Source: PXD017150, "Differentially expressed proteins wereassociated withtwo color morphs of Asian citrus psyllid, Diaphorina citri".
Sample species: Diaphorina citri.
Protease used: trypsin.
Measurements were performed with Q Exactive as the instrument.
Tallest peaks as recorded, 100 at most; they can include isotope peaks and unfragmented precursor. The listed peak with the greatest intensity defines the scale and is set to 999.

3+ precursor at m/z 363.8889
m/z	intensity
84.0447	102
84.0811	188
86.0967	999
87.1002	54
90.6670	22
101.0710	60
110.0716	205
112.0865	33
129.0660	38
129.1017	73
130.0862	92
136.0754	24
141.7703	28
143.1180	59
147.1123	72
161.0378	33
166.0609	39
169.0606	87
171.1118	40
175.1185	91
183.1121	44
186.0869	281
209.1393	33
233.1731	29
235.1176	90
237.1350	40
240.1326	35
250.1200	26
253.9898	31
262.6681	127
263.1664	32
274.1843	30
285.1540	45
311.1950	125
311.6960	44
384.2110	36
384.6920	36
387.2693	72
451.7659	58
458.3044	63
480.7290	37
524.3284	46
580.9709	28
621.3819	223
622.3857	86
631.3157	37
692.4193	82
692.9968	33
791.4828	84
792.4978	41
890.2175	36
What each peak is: 175.1185 [y(1)+] | 274.1843 [y(2)+] | 387.2693 [y(3)+] | 524.3284 [y(4)+] | 262.6681 [y(4)++] | 621.3819 [y(5)+] | 311.1950 [y(5)++] | 692.4193 [y(6)+] | 791.4828 [y(7)+] | 171.1118 [b(2)+] | 451.7659 [y(8)-NH3++] | 143.1180 [a(2)+] | 186.0869 [internal GQ] | 235.1176 [internal PH] | 285.1540 [internal GQV] | 84.0447 [immonium Q-NH3] | 86.0967 [immonium L/I] | 101.0710 [immonium Q] | 110.0716 [immonium H] | 112.0865 [immonium R-NH3] | 87.1002 [immonium L/I 13C] | 311.6960 [y(5)++ 13C] | 622.3857 [y(5)+ 13C]
Proposed sequence: LGQVAPHLVR 0.99
Mods: none
Theoretical neutral mass: 1088.6455 Da
Error: -0.5 ppm
Cleavages seen: 8 of 9
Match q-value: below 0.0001
Source protein: NADH-ubiquinone oxidoreductase 75 kDa subunit, mitochondrial (LOC103507325, A0A3Q0ITM9)
Protein positions: 390-399
Residues the ladder does not order: L1-G2